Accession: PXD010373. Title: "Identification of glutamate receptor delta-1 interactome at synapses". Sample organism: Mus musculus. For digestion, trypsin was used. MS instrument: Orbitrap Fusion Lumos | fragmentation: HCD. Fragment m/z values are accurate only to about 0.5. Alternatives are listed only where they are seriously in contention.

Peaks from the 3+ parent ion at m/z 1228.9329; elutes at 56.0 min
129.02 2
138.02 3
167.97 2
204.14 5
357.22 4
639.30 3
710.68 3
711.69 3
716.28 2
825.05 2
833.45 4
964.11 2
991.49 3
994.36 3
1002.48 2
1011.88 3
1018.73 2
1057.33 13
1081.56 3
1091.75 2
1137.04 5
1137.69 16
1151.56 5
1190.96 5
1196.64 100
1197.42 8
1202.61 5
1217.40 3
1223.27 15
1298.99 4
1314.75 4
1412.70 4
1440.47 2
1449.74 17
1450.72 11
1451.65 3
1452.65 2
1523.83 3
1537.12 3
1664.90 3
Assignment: SLDGAAAAESTDRS(ph)PRPTSAPAIAQSQVTEGPGAPIK
Confidence: 55%
Alternatives: S(ph)LDGAAAAESTDRSPRPTSAPAIAQSQVTEGPGAPIK (10%); SLDGAAAAES(ph)TDRSPRPTSAPAIAQSQVTEGPGAPIK (5%)
Localization is not certain.
Annotation (first sequence):
m/z 129.02: y1-H2O
m/z 357.22: y3
m/z 1011.88: b20++
m/z 1137.04: y23++
m/z 1196.64: precursor-H3PO4+++
m/z 1202.61: b25-H3PO4++
m/z 1223.27: precursor-H2O+++
m/z 1298.99: y25++
m/z 1314.75: b14-H3PO4
m/z 1412.70: b14
m/z 1449.74: y28++ or b29-H2O++
m/z 1523.83: b30++
m/z 1537.12: y31-H3PO4++